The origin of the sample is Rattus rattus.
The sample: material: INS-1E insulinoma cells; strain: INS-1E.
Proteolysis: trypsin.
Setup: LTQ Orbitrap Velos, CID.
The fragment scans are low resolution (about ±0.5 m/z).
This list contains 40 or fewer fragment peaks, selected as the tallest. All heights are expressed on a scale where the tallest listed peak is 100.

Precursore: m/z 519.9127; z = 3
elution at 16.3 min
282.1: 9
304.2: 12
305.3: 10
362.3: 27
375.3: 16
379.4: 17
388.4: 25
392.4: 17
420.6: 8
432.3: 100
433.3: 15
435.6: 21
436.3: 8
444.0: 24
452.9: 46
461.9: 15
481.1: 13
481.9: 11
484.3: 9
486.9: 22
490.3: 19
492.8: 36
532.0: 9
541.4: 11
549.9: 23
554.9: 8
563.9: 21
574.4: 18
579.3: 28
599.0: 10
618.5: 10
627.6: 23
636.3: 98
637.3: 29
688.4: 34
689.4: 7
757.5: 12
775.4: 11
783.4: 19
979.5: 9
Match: [iTRAQ8plex]-GPDNSM[Oxidation]GFGAER
Est. probability: 0.99
Alternative assignments: nothing close
Modifications: an iTRAQ 8-plex tag on the N-terminus and oxidation on M6; Monoisotopic mass: 1556.7196 Da; Explained intensity: 74%; Backbone bonds with an ion: 9 of 11; Measured neutral mass: 1556.716 Da
Assignments: 304.2 y2, 362.3 b1, 375.3 y3, 392.4 y7 2+, 432.3 y4, 433.3 y4 isotope, 435.6 y8 2+, 452.9 b6-H2O 2+, 461.9 b6 2+, 490.3 b7 2+, 492.8 y9 2+, 541.4 y10-H2O 2+, 554.9 b8-H2O 2+, 563.9 b8 2+, 574.4 b3, 579.3 y5, 599.0 y11 2+, 636.3 y6, 637.3 y6 isotope, 688.4 b4, 689.4 b4 isotope, 757.5 b5-H2O, 775.4 b5, 783.4 y7, 979.5 b7